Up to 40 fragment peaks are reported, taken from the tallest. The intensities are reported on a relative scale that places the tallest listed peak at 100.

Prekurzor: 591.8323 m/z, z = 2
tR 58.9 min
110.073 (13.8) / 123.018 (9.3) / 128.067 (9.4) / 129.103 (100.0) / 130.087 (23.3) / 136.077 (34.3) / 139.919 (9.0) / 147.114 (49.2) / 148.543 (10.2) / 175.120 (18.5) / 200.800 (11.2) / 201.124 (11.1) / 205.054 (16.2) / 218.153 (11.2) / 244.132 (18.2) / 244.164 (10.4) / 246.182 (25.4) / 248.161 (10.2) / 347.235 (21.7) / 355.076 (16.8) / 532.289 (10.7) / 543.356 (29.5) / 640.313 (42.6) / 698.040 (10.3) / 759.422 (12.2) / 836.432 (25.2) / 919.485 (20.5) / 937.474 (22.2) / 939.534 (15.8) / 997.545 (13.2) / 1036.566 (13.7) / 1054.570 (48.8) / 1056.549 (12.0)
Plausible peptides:
  KGGAYYPVTVK (99%)
Mods: none; Precursor mass error: +4.7 ppm; Backbone bonds with an ion: 6 of 10; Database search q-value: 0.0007; Source protein: Methylcrotonoyl-CoA carboxylase beta chain, mitochondrial (MCCC2, Q9HCC0); Taxon: Homo sapiens; Specificity: one end was not made by the enzyme
Peak identities:
147.11,y1
246.18,y2
347.24,y3
543.36,y5
997.55,y9
1054.57,y10
640.31,b6
836.43,b8
937.47,b9
1036.57,b10
129.10,y1-H2O
130.09,y1-NH3
919.49,b9-H2O
201.12,int(VT)
136.08,imm Y

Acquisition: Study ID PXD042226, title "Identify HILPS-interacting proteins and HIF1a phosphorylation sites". Sample origin: Homo sapiens. Protein digestion was performed with trypsin. Spectra from Q Exactive, fragmentation method HCD.